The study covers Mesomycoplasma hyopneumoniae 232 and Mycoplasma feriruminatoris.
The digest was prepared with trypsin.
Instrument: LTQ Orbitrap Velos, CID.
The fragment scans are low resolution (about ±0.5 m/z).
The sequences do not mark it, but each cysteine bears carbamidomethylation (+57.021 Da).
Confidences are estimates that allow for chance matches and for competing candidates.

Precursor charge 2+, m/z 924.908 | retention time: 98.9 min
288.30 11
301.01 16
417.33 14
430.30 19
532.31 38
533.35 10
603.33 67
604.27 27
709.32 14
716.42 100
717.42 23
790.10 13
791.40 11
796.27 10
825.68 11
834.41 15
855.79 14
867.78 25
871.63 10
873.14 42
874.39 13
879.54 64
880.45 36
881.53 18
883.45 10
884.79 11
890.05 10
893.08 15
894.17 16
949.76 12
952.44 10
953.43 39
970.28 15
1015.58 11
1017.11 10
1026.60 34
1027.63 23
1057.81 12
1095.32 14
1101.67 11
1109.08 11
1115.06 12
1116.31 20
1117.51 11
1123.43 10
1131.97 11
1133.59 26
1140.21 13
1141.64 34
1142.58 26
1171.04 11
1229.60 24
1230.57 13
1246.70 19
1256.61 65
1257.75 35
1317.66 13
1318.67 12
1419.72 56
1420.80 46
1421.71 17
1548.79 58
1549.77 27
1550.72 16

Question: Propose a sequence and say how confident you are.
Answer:
* NWEYDDFYLADELR: 0.99

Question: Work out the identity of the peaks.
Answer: 716.42 y6, 603.33 y5, 1256.61 y10, 879.54 y7, 1548.79 y12, 1419.72 y11, 1420.80 y11 isotope, 953.43 b7-NH3, 532.31 y4, 880.45 y7 isotope, 1257.75 y10 isotope, 1026.60 y8, 1141.64 y9, 604.27 y5 isotope, 1549.77 y12 isotope, 1142.58 y9 isotope, 1133.59 b8, 1229.60 b9-NH3, 717.42 y6 isotope, 1027.63 y8 isotope, 430.30 b3, 1246.70 b9, 970.28 b7, 417.33 y3, 1317.66 b10, 1230.57 b9-NH3 isotope, 1318.67 b10 isotope, 288.30 y2, 952.44 b7-H2O, 533.35 y4 isotope